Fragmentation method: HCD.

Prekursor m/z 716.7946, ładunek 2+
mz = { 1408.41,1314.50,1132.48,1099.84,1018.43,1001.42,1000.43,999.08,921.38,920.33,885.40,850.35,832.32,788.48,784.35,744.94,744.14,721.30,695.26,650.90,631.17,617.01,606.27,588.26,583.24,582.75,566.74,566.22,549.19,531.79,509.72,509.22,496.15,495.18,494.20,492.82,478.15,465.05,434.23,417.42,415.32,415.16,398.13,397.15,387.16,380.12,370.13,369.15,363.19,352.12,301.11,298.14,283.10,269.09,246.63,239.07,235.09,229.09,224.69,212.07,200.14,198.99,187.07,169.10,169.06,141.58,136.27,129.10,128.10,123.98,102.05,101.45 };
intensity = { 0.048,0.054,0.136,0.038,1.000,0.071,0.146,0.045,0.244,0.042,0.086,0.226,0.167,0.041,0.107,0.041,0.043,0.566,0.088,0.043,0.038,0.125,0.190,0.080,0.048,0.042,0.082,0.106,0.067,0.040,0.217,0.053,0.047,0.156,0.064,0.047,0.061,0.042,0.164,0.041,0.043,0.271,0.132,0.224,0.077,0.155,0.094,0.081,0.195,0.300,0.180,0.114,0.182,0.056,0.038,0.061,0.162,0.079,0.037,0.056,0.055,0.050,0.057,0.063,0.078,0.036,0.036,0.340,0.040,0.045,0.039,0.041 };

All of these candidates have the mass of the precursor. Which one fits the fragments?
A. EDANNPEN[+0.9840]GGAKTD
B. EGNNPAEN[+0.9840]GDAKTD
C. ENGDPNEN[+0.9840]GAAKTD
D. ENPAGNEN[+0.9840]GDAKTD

EGNNPAEN[+0.9840]GDAKTD, listed as B. Totals of matched b and y ions: 3 for A, 15 for B, 7 for C and 7 for D.

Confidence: almost certain, 99%
Identified fragments: 102.05 [a1], 169.06 [b2-H2O], 169.10 [internal PA], 187.07 [b2], 200.14 [internal AK], 229.09 [internal NN], 235.09 [y2], 283.10 [b3-H2O], 298.14 [internal PAE], 301.11 [b3], 363.19 [y3], 387.16 [a4], 397.15 [b4-H2O], 398.13 [b4-NH3], 415.16 [b4], 434.23 [y4], 494.20 [b5-H2O], 495.18 [b5-NH3], 509.72 [y10²⁺], 566.22 [b6-NH3], 566.74 [y11²⁺], 583.24 [b6], 588.26 [y6-H2O], 606.27 [y6], 695.26 [b7-NH3], 721.30 [y7], 832.32 [y8-H2O], 850.35 [y8], 921.38 [y9], 1000.43 [y10-H2O], 1001.42 [y10-NH3], 1018.43 [y10], 1132.48 [y11]